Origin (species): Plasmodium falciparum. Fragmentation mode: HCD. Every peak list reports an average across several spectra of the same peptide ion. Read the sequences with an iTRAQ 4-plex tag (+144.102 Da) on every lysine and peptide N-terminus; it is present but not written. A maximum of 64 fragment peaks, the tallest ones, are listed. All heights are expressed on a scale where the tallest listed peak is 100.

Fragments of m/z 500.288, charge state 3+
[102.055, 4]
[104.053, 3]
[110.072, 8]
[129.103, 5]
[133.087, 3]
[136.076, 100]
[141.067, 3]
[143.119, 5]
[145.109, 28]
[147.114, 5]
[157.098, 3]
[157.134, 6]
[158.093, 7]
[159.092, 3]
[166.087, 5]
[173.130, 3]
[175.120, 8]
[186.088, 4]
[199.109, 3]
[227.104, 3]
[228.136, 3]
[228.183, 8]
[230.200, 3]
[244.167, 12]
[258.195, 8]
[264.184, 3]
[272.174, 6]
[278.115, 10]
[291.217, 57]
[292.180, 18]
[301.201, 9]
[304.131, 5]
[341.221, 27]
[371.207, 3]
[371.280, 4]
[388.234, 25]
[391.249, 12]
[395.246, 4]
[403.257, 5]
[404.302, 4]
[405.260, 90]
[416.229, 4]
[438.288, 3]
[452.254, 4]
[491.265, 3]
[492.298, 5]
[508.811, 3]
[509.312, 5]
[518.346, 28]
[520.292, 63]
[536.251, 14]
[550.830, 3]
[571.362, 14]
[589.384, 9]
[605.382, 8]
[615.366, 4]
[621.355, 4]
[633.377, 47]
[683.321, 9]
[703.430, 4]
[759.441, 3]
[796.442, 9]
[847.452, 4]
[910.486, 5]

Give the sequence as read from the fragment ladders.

Charge 3+ and m/z 500.288 put the neutral mass of the precursor at 1497.842 Da.

y ladder as read from the C-terminus, with water plus a proton (19.018) as the base:
y1 291.217: +272.199 = K(+144.10)
y2 405.260: +114.043 = N
y3 518.346: +113.086 = L/I
y4 589.384: +71.038 = A
y5 703.430: +114.046 = N
Gap from the last y ion to MH+: 795.42 = unidentified residues

b series, read from the N-terminus, beginning at a proton (1.007):
b1 292.180: +291.173 = F with the terminal +144.10
b2 391.249: +99.069 = V
b3 520.292: +129.043 = E
b4 633.377: +113.085 = L/I
b5 796.442: +163.065 = Y
b6 910.486: +114.044 = N

Record: peptide FVELYNALNK, matched; mass 1497.843 Da, calculated. The masses do not tell L from I, so that choice is not read from the ladders.

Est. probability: 0.99
Annotated peaks: 136.076 Imm-Y, 405.260 y2, 520.292 b3, 291.217 y1, 633.377 b4, 518.346 y3, 145.109 intact tag, 388.234 y2-17, 292.180 b1, 391.249 b2, 278.115 int(YN), 589.384 y4, 796.442 b5, 605.382 a4, 158.093 int(NA-28), 910.486 b6, 492.298 a3, 615.366 b4-18, 102.055 Imm-E, 186.088 int(NA), 703.430 y5, 264.184 a1, 228.136 int(LN)